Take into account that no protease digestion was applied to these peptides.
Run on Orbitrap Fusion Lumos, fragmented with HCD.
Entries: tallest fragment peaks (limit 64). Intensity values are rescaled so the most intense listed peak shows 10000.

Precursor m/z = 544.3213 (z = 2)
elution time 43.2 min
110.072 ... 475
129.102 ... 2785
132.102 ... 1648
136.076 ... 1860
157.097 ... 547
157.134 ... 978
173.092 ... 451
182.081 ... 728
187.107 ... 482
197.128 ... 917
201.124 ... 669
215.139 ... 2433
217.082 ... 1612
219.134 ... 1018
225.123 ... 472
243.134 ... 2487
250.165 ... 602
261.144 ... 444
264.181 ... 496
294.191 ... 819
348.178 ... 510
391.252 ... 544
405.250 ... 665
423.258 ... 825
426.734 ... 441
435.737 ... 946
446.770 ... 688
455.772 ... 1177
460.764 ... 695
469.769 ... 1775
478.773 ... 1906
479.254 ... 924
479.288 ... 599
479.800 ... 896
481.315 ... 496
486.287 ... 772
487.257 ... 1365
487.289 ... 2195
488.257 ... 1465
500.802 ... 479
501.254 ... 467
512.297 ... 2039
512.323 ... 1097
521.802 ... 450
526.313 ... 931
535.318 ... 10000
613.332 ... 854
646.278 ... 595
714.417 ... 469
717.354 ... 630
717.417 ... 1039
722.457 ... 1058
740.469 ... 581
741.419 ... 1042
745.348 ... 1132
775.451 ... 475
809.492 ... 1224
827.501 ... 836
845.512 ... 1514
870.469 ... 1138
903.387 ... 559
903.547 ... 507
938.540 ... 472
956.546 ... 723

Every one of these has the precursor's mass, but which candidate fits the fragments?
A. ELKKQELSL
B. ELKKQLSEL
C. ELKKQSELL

(B)
Ion types: b and y; matched: 10 for A, 13 for B and 10 for C.

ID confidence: 99%
Ions assigned: y1 (132.102); internal LS (201.124); a2 (215.139); internal SE (217.082); b2-H2O (225.123); b2 (243.134); b4²⁺ (250.165); y2 (261.144); y3 (348.178); b7-H2O²⁺ (405.250); y7²⁺ (423.258); b8-H2O²⁺ (469.769); b8²⁺ (478.773); y8²⁺ (479.800); b4-H2O (481.315); precursor-H2O²⁺ (535.318); y6 (717.417); b6-H2O (722.457); b6 (740.469); b7-H2O (809.492); b7 (827.501); y7 (845.512); b8-H2O (938.540); b8 (956.546)